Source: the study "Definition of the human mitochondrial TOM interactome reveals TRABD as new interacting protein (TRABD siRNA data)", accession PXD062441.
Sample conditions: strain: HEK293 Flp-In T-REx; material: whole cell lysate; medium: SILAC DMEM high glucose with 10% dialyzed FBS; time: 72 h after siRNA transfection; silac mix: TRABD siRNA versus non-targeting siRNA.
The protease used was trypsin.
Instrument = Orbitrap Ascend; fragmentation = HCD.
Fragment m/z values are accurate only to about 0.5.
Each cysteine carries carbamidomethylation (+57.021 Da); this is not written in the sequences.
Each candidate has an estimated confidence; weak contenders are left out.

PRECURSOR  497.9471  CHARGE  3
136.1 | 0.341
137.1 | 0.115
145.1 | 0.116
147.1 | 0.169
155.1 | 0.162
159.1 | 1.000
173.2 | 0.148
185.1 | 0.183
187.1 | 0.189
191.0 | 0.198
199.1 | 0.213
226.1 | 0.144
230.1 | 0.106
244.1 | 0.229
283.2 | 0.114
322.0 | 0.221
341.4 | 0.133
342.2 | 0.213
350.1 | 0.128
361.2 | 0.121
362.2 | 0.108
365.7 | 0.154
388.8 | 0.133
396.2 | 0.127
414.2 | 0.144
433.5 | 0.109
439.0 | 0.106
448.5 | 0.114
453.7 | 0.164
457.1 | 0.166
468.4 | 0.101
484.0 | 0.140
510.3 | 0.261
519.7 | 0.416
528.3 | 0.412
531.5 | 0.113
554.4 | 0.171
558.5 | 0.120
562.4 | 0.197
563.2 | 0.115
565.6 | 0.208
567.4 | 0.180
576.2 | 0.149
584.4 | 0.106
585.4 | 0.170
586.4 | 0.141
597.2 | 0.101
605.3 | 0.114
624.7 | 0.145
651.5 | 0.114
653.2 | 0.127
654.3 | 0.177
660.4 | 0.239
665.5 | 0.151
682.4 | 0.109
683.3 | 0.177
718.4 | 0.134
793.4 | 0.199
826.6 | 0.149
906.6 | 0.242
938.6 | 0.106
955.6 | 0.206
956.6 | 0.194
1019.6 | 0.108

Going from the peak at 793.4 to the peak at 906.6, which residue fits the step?
The residue matching the gap of 113.2 is leucine or isoleucine (L/I), residue mass 113.1.

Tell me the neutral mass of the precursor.
1490.819 Da, obtained as 3 × (m/z − 1.00728).

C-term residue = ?
Arginine (R)

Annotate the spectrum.
y1 185.1
y4 528.3
y5 665.5
y6 793.4
y7 906.6
y7^2+ 453.7
y8 1019.6
y11^2+ 660.4
b3 244.1
b7^2+ 350.1
b10^2+ 531.5
b11^2+ 605.3
b12^2+ 654.3
b3-H2O 226.1
a2 145.1
b2 or b4^2+ 173.2
b8^2+ or y3-NH3 414.2
y8^2+ or y4-H2O 510.3

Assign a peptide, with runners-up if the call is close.
ATATQLLQHPFVR(+10.01) (very strong)

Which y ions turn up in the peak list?
y1, y4, y5, y6, y7, y8 and y11.

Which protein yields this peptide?
Serine/threonine-protein kinase 4 (STK4, Q13043), residues 270 to 282.

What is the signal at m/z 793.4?
It is y6 at m/z 793.4: the last 6 residues (QHPFVR), charge 1+.